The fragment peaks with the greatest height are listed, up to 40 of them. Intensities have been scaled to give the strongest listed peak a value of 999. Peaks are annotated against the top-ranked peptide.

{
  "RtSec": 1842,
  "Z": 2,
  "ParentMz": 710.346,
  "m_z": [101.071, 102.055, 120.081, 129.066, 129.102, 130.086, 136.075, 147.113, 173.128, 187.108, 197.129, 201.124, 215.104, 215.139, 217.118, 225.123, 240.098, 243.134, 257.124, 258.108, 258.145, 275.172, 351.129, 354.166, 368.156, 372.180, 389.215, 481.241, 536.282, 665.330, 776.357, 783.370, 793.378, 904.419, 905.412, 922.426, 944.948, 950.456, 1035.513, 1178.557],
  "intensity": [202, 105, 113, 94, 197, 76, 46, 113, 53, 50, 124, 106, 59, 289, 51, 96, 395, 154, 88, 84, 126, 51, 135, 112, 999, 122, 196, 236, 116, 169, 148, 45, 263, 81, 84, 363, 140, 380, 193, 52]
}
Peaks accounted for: 147.113: y1 | 275.172: y2 | 389.215: y3 | 536.282: y4 | 665.330: y5 | 793.378: y6 | 922.426: y7 | 1035.513: y8 | 257.124: b2 | 129.102: y1-H2O | 130.086: y1-NH3 | 258.145: y2-NH3 | 776.357: y6-NH3 | 904.419: y7-H2O | 240.098: b2-NH3 | 368.156: b3-NH3 | 481.241: b4-NH3 | 101.071: a1 | 215.139: internal-LE-CO | 225.123: internal-LE-H2O | 243.134: internal-LE | 258.108: internal-EQ | 102.055: imm E | 120.081: imm F
Peptide call: QQQLEQEFNQK - secure
Molecular formula: C60H94N18O22 | Cleavages seen: 9 of 10 | Protein match: Rab GTPase-binding effector protein 1 (RABEP1, Q15276) | Taxon: Homo sapiens

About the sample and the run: The sample analysed here came from Homo sapiens. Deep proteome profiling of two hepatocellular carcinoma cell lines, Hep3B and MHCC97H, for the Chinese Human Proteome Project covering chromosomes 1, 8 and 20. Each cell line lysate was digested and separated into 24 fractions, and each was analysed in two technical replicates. The sample: run type: fraction series; strain: Hep3B; material: cells; health: hepatocellular carcinoma; method: Q Exactive, data-dependent LC-MS/MS; fraction: fraction 19. Method used for fragmentation: HCD.